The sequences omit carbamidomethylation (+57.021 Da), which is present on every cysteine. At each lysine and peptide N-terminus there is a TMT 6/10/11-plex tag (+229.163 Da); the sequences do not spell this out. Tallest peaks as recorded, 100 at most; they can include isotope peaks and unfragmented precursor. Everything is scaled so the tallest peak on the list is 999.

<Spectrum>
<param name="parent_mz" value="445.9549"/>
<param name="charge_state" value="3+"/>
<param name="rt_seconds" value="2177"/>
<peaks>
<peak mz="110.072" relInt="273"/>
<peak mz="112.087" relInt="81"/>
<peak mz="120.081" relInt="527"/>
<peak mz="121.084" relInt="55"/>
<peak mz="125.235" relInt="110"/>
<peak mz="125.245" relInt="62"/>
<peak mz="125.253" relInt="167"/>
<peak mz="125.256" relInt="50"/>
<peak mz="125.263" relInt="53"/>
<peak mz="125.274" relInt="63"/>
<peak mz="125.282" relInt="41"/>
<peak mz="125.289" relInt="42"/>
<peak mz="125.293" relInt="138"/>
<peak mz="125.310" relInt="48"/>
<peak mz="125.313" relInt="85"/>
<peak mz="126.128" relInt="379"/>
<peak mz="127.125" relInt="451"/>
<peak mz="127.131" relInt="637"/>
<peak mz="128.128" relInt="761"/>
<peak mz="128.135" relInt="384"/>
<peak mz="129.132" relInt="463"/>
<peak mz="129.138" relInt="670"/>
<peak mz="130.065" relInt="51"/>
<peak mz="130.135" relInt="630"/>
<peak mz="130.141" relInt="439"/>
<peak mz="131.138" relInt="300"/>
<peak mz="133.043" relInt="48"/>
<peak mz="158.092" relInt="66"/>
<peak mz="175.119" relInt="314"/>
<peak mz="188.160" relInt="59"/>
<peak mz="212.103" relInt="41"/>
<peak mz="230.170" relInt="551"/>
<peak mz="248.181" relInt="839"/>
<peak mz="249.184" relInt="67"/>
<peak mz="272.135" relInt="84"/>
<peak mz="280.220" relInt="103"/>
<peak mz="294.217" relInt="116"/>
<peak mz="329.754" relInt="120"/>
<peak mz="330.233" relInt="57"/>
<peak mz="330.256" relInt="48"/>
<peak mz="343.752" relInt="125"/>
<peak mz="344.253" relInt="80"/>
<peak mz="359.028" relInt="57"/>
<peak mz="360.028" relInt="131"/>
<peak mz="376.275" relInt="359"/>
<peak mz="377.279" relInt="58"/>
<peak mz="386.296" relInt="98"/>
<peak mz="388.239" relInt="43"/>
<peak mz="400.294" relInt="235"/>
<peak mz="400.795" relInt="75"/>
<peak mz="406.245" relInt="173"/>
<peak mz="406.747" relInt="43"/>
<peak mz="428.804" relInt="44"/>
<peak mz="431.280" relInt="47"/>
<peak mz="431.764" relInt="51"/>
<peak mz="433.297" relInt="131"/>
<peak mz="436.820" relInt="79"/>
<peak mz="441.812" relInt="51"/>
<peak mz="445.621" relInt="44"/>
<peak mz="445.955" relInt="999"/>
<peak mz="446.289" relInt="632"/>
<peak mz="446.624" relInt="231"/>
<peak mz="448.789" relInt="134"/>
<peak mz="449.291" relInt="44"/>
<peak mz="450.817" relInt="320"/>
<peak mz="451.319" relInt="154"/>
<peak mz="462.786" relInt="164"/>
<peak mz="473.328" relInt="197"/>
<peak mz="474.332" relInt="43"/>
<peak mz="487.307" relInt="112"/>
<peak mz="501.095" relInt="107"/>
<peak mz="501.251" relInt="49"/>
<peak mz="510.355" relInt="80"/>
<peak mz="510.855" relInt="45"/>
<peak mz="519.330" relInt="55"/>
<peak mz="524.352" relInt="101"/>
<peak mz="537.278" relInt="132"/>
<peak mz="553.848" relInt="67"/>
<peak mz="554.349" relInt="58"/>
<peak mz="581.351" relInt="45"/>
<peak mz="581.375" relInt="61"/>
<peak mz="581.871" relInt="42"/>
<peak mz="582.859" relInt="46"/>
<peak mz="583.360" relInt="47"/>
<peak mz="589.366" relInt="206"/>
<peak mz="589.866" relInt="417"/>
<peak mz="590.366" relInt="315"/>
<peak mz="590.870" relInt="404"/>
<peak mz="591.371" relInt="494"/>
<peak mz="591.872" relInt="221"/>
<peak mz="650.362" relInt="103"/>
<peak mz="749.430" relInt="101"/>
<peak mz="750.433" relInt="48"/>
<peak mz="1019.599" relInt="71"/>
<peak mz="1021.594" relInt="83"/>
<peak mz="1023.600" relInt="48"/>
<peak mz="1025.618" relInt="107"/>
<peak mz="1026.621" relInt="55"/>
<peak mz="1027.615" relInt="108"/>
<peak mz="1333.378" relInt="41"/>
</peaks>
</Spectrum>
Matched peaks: 175.119 is y1 +R; 537.278 is y4 +TFN; 650.362 is y5 +I; 749.430 is y6 +V; 294.217 is b1++ +K; 343.752 is b2++ +V; 400.294 is b3++ +I; 450.817 is b4++ +T; 524.352 is b5++ +F; 581.375 is b6++ +N; 158.092 is y1-NH3; 272.135 is y2-NH3; 441.812 is b4-H2O++; 445.955 is parent+++; 112.087 is immonium R-NH3; 120.081 is immonium F; 230.170 is whole tag; 126.128 is reporter; 127.125 is reporter; 127.131 is reporter; 128.128 is reporter; 128.135 is reporter; 129.132 is reporter; 129.138 is reporter; 130.135 is reporter; 130.141 is reporter; 131.138 is reporter; 121.084 is immonium F isotope; 344.253 is b2++ isotope; 400.795 is b3++ isotope; 446.289 is parent+++ isotope; 446.624 is parent+++ 2nd isotope; 451.319 is b4++ isotope; 581.871 is b6++ isotope; 750.433 is y6 isotope
Peptide: KVITFNR (0.99)
Theoretical neutral mass: 1334.8440 Da
Error: -0.8 ppm
Bonds covered: 6 of 6
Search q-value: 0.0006
Neutral mass: 1334.843 Da
Residues whose order the peaks leave open: none

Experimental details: The sample was obtained from Gadus morhua. The sample: material: liver. Protease: trypsin. Acquisition details: instrument Q Exactive, fragmentation HCD.